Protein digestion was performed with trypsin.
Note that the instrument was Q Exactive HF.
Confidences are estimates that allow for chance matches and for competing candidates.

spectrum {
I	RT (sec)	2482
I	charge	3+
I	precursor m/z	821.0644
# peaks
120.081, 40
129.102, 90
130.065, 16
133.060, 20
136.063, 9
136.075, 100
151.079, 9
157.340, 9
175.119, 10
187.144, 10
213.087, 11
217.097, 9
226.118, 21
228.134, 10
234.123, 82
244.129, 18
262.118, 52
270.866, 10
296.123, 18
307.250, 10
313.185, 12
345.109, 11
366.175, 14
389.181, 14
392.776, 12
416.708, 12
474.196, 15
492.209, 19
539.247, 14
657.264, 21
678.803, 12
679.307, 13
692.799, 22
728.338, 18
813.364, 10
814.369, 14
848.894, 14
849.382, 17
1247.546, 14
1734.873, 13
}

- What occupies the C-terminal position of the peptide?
  Asparagine (N).

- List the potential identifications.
  NFTEVHPDYGSHIQALLDKYN
Confidence: near certain, 99%

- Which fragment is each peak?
  120.081: imm F, 133.060: y1, 136.075: imm Y, 213.087: internal-PD, 234.123: a2, 244.129: internal-DK, 262.118: b2, 296.123: y2, 313.185: internal-IQA, 366.175: internal-EVH, 474.196: b4-H2O, 492.209: b4, 539.247: y4, 657.264: internal-PDYGSH, 692.799: b12++, 728.338: b6, 813.364: b14++, 848.894: b15++, 1247.546: b11

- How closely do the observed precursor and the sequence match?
  Taking 821.0643 as the calculated m/z, the error equals +0.2 ppm.

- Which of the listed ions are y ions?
  y1, y2 and y4.